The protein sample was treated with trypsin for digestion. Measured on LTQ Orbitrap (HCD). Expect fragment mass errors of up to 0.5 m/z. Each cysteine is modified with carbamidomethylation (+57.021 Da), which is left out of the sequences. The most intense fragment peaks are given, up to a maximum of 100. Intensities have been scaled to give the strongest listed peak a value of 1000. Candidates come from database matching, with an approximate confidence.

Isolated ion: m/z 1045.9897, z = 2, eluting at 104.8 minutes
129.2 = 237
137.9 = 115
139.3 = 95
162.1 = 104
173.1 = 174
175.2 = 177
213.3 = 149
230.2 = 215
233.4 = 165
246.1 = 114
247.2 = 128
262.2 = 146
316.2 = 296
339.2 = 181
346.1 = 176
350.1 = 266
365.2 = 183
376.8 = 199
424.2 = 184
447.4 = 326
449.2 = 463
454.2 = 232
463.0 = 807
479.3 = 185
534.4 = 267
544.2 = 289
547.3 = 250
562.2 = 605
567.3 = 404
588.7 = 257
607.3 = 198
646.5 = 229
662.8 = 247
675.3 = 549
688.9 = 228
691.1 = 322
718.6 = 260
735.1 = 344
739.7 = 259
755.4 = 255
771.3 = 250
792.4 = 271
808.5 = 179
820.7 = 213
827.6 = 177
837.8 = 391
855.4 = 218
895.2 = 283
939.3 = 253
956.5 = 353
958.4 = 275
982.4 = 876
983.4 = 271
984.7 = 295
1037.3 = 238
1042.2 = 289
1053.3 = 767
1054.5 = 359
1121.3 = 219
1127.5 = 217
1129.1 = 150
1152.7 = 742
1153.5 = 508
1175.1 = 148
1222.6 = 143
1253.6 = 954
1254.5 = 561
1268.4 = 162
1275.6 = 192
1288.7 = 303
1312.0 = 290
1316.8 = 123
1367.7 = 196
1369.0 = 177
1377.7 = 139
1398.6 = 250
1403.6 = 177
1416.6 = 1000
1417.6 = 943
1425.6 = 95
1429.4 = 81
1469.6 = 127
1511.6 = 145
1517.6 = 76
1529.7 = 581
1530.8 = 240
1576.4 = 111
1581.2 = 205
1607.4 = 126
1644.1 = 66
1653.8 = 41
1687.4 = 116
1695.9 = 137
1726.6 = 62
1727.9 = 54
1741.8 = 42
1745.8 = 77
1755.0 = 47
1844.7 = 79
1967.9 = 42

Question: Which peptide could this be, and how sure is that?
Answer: VFSDIIYTVASCTENESR, probability 0.99

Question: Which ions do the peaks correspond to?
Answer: y1 175.2, y2 262.2, y7 895.2, y8 982.4, y9 1053.3, y10 1152.7, y11 1253.6, y12 1416.6, y13 1529.7, y16 1844.7, b2 247.2, b4 449.2, b5 562.2, b6 675.3, b8 939.3, y12-18 1398.6, b3-18 316.2, b5-18 544.2, precursor-18^2+ 1037.3, y8 isotope 983.4, y9 isotope 1054.5, y11 isotope 1254.5, y12 isotope 1417.6, y13 isotope 1530.8

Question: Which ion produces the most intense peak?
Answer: For m/z 1416.6, the assignment is y12: the last 12 residues (YTVASCTENESR), charge 1+.

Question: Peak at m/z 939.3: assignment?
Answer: The ion b8 gives the peak at m/z 939.3; it corresponds to the first 8 residues (VFSDIIYT), charge 1+.

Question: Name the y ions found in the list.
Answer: y1, y2, y7, y8, y9, y10, y11, y12, y13 and y16.